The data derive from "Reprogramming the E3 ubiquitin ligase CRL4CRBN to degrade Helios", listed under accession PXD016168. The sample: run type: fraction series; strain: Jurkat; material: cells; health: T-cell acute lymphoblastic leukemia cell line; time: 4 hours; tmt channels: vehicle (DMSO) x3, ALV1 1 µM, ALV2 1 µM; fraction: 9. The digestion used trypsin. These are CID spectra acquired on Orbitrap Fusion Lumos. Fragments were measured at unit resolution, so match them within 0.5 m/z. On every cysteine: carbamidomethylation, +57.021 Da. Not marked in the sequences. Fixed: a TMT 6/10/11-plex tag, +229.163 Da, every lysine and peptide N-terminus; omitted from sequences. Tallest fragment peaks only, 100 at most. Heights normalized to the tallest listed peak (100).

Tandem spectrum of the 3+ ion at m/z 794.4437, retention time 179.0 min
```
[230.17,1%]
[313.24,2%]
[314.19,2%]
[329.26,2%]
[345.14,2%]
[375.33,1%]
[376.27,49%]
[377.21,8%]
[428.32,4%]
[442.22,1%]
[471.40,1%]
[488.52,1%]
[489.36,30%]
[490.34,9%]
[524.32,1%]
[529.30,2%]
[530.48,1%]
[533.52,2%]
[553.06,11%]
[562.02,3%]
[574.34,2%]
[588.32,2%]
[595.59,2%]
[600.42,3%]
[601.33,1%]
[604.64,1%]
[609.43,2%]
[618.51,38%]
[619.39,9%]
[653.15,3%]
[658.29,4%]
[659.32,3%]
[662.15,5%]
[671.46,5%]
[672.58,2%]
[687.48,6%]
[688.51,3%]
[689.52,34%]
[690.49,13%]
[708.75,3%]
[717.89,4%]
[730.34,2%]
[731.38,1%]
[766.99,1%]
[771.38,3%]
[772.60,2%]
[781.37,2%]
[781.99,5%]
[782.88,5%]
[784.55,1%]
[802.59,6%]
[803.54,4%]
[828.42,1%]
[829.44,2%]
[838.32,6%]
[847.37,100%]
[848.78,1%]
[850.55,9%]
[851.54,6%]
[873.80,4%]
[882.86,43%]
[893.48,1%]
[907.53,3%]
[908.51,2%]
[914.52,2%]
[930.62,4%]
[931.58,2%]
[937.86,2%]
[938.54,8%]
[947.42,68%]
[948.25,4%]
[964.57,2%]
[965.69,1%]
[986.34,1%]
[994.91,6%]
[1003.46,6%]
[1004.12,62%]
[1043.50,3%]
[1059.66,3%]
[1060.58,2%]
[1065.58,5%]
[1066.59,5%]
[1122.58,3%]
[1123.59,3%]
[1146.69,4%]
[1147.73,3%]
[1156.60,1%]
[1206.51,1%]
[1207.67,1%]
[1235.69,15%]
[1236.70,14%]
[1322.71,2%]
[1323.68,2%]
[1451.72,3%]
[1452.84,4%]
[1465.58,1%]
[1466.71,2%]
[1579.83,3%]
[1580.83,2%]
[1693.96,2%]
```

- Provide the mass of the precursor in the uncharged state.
  2380.309 Da, found by subtracting 1.00728 from the m/z and multiplying the difference by 3.

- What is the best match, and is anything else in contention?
  1. VVCVYGGTGISEQIAELK, probability 99%

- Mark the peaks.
  y1 376.27 | y1 isotope 377.21 | b2 428.32 | y2 489.36 | y2 isotope 490.34 | b9-H2O++ 553.06 | b9++ 562.02 | y3-H2O 600.42 | y3-H2O isotope 601.33 | y3 618.51 | y3 isotope 619.39 | b11++ 662.15 | y4-H2O 671.46 | b4 687.48 | b4 isotope 688.51 | y4 689.52 | y4 isotope 690.49 | y5 802.59 | y5 isotope 803.54 | b14++ 847.37 | b5 850.55 | b15++ 882.86 | b6 907.53 | y6 930.62 | y6 isotope 931.58 | b16++ 947.42 | b7 964.57 | b7 isotope 965.69 | y7 1059.66 | y7 isotope 1060.58 | b8 1065.58 | b9 1122.58 | y8 1146.69 | y8 isotope 1147.73 | b10 1235.69 | b10 isotope 1236.70 | b12 1451.72 | b13 1579.83 | b13 isotope 1580.83

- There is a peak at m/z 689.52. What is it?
  m/z 689.52 is labelled y4, which refers to the last 4 residues (AELK), charge 1+.

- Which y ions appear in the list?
  y1, y2, y3, y4, y5, y6, y7 and y8.

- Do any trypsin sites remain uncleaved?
  No site was missed.